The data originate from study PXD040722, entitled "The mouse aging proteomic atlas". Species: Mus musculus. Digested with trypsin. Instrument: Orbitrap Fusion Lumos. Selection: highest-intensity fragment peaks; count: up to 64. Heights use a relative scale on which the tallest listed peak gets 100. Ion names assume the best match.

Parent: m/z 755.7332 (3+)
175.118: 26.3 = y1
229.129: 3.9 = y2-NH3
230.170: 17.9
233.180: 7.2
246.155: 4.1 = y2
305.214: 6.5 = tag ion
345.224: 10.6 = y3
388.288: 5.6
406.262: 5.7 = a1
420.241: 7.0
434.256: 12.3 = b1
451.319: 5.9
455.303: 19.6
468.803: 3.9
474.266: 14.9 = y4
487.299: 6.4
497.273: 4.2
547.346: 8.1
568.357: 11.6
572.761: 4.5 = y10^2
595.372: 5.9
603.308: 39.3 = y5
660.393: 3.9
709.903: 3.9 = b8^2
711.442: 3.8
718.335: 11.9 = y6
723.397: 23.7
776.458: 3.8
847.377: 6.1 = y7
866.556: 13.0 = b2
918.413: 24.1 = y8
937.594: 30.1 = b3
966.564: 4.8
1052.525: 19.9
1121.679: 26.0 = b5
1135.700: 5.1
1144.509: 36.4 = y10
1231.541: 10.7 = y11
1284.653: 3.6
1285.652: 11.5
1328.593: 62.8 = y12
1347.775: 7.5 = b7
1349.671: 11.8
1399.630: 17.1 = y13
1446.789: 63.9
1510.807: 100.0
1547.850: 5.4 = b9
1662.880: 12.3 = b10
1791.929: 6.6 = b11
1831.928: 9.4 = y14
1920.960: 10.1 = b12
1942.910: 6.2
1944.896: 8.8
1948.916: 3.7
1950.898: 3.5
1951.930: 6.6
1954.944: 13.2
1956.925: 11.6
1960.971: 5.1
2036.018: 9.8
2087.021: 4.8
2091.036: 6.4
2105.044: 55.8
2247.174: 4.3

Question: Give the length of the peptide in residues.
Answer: Length: 15 residues.

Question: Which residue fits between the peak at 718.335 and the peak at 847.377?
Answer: The spacing of 129.042 matches glutamate (E), whose residue mass is 129.043.

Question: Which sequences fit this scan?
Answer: [+304.2071]-EK[+304.2071]APSPEAEDEEVAR
Match confidence: 99%
Alternative assignments: none found

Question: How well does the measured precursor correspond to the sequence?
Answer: The calculated m/z is 755.7333, so the error is -0.2 ppm.